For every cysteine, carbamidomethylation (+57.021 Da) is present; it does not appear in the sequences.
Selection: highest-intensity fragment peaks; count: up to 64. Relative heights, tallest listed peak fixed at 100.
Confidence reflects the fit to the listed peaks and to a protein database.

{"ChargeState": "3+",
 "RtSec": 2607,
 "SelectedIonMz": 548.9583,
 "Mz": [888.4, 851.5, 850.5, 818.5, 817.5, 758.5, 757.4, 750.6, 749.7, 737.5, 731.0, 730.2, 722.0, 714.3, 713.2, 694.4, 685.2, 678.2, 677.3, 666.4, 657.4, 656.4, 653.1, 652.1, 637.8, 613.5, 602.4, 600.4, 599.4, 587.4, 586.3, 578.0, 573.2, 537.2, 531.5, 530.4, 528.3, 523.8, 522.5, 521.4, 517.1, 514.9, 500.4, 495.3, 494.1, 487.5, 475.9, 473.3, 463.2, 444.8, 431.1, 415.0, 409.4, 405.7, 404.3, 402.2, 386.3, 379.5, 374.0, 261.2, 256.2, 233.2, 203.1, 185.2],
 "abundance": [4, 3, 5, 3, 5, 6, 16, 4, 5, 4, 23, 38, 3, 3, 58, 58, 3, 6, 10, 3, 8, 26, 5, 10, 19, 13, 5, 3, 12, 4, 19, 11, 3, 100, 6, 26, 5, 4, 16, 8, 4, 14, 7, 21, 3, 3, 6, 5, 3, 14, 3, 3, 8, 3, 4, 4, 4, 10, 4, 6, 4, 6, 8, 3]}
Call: TTAQAICAATGVNPAAK [99%]
PTMs: only the fixed ones
Theoretical neutral mass: 1643.8301 Da
Precursor error: +13.9 ppm
Bonds covered: 10 of 16
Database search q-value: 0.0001
Observed mass: 1643.853 Da
Residues the ladder does not order: A3-Q4, C7-A8, P14-K17
Peak identities: b2-H2O 185.2, b2 203.1, b3-H2O 256.2, y8(2+) 379.5, y4 386.3, b4 402.2, b9(2+) 444.8, b5 473.3, b10(2+) 495.3, y5 500.4, b11-H2O(2+) 514.9, y11-H2O(2+) 521.4, y11(2+) 530.4, y12-H2O(2+) 578.0, b6 586.3, b6+i 587.4, y6 599.4, y6+i 600.4, y13-H2O(2+) 613.5, y7 656.4, y7+i 657.4, y15-H2O(2+) 713.2, y15(2+) 722.0, y8 757.4, y8+i 758.5, b8 817.5, b8+i 818.5, b9 888.4

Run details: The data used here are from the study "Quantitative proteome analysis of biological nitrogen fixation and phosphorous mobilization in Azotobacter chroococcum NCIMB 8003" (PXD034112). Sample details: organism: Azotobacter chroococcum; strain: NCIMB 8003; material: cells. Digestion of the proteins employed trypsin. Setup: Orbitrap Fusion, CID. The fragment scans are low resolution (about ±0.5 m/z).